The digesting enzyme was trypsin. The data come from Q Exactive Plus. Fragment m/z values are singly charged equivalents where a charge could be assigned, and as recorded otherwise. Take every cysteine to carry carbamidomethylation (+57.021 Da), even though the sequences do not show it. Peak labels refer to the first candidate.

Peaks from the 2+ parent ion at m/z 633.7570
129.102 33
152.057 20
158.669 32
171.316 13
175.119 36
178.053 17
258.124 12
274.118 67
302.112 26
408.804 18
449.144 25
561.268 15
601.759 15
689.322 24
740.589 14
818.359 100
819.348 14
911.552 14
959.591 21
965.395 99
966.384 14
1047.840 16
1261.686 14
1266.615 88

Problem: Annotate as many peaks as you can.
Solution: y1 +R at 175.119, y4 +EQE at 561.268, y5 +Q at 689.322, y6 +E at 818.359, y7 +M[Oxidation] at 965.395, b2 +DW at 302.112, b3 +M[Oxidation] at 449.144, a2 at 274.118, prec-CH4SO^2 at 601.759

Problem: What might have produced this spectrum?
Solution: DWM[Oxidation]EQEQER 99%

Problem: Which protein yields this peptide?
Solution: Elongation factor G (fusA, P0A6N0), residues 51 to 59.

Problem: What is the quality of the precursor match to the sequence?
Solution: The computed m/z is 633.7564; the error is therefore +0.9 ppm.

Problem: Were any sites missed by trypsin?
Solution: The peptide contains none.